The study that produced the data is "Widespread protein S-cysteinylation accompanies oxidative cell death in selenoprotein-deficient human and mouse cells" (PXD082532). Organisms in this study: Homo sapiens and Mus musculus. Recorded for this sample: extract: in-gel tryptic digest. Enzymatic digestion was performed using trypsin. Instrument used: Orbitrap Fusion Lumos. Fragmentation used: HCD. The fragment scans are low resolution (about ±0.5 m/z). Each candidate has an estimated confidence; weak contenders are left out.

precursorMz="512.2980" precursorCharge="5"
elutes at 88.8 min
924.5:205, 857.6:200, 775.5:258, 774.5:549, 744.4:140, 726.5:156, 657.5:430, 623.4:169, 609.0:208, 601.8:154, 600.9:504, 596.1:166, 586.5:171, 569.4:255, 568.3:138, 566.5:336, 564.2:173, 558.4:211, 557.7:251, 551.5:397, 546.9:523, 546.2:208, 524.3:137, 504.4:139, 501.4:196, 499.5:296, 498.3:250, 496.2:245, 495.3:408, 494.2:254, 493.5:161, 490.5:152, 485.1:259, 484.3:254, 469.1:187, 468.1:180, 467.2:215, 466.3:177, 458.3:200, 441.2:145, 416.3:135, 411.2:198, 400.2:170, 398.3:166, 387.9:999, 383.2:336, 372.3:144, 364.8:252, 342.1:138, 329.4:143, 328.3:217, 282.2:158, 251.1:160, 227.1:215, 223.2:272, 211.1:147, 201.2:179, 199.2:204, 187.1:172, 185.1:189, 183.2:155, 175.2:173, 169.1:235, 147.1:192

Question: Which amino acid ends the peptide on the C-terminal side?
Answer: Lysine (K)

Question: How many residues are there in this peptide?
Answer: Peptide length = 23 residues.

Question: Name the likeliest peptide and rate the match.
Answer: IAHLDLKPENILVDESLAKPTIK (prob. 0.99)

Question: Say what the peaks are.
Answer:
ion	m/z
y1	147.1
b2	185.1
y4	458.3
y10^2 or y15-H2O^3	551.5
b10^2	566.5
y5-NH3	569.4
y5	586.5
y11^2	600.9
y6 or y12^2	657.5
b7-NH3	774.5
b7-NH3 iso1	775.5
y8	857.6

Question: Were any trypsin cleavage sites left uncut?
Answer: No missed sites.